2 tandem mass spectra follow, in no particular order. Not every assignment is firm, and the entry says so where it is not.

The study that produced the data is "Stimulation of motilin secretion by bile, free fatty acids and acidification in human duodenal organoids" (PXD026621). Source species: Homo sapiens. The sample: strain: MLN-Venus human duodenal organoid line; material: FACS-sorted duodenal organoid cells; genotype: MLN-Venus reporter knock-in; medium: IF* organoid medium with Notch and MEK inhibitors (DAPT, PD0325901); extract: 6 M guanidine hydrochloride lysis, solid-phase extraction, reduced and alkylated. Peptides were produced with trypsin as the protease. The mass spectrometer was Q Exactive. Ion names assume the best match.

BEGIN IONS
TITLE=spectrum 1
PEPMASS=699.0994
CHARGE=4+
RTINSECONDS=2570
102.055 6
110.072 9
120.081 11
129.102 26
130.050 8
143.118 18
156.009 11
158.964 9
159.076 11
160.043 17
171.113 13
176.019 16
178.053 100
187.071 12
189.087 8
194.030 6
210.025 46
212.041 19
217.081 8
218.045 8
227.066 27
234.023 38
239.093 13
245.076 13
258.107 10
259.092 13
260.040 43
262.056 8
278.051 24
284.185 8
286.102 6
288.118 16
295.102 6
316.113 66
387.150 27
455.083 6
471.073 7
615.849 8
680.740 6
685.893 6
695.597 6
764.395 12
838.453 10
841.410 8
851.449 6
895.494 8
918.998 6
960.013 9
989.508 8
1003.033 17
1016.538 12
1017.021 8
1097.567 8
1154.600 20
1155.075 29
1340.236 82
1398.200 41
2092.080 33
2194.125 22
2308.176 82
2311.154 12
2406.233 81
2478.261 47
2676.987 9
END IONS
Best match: no reliable match

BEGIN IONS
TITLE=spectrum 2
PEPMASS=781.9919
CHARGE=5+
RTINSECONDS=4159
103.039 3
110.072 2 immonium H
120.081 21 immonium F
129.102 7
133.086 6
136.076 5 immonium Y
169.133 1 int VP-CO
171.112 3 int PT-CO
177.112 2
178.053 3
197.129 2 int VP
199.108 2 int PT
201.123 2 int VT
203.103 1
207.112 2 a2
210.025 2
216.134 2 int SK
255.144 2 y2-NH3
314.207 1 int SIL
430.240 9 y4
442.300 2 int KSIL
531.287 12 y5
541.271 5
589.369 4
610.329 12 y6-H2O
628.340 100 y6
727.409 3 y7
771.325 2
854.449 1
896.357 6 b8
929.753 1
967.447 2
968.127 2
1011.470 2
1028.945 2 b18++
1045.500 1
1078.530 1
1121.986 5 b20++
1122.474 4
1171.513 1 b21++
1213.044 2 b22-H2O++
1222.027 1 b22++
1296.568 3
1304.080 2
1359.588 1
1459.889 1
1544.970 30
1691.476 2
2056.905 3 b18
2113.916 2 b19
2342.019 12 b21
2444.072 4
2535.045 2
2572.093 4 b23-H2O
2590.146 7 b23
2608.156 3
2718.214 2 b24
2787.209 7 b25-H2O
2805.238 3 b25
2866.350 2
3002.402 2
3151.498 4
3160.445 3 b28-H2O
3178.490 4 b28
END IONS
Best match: SFSKESDDPMAYIHFTAEGEVTFKSILFVPTSAPR picked at isotope +1
Estimated confidence: 90%
Explained intensity: 70% | Backbone bonds with an ion: 13 of 34